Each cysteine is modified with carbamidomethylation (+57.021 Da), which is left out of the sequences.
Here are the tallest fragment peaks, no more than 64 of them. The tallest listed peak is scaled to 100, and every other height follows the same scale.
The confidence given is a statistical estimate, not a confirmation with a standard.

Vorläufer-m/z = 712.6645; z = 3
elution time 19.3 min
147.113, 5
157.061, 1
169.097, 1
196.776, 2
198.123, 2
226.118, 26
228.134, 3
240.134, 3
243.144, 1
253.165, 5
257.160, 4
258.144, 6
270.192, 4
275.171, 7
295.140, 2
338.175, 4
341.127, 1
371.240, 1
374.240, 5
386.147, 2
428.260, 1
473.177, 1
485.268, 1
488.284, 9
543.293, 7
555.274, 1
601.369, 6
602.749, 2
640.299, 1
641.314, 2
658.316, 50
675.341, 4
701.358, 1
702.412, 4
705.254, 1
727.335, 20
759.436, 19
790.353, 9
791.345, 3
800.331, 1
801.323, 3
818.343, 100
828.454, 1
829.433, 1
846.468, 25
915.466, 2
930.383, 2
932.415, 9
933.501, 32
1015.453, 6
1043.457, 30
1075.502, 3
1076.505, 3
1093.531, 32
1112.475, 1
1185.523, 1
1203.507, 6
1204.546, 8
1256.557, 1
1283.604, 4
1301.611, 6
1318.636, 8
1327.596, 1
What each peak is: y1 +K at 147.113, y2 +Q at 275.171, y3 +V at 374.240, y4 +N at 488.284, y5 +L at 601.369, y6 +T at 702.412, y7 +G at 759.436, y8 +S at 846.468, y9 +S at 933.501, y10 +C at 1093.531, y12 +PQ at 1318.636, b2 +IR at 270.192, b3 +T at 371.240, b4 +G at 428.260, b5 +D at 543.293, b6 +D at 658.316, b7 +C at 818.343, b9 +PQ at 1043.457, y2-H2O at 257.160, y2-NH3 at 258.144, y8-H2O at 828.454, y8-NH3 at 829.433, y10-NH3 at 1076.505, y12-NH3 at 1301.611, b2-NH3 at 253.165, b6-H2O at 640.299, b7-H2O at 800.331, b7-NH3 at 801.323, a7 at 790.353, int(PQ-CO) at 198.123, int(PQ) at 226.118, int(LN) at 228.134, int(CPQ) at 386.147, int(PQCS) at 473.177
Peptide matches:
#1 IRTGDDCPQCSSGTLNVQK	99%
Mods: only the fixed ones
Elemental formula: C84H142N28O33S2
Theoretical neutral mass: 2134.9736 Da
Error: -0.9 ppm
Explained intensity: 82%
Backbone bonds with an ion: 16 of 18
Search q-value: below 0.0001
From protein: proline--tRNA ligase (SMACR_08454, A0A8S8ZHB3)
Location: 386-404
Protein's organism: Sordaria macrospora
Measured neutral mass: 2134.972 Da
Residues the ladder does not order: I1-R2, P8-Q9

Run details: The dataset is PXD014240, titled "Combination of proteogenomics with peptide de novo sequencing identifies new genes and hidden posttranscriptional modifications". Species sampled: Sordaria macrospora. Sample conditions: strain: R19027 (wild type); genotype: wild type; genome: PRJNA391581; material: mycelium; time: 7 days; medium: BMM liquid medium; method: trypsin digestion, pH 8. The sample was digested using trypsin.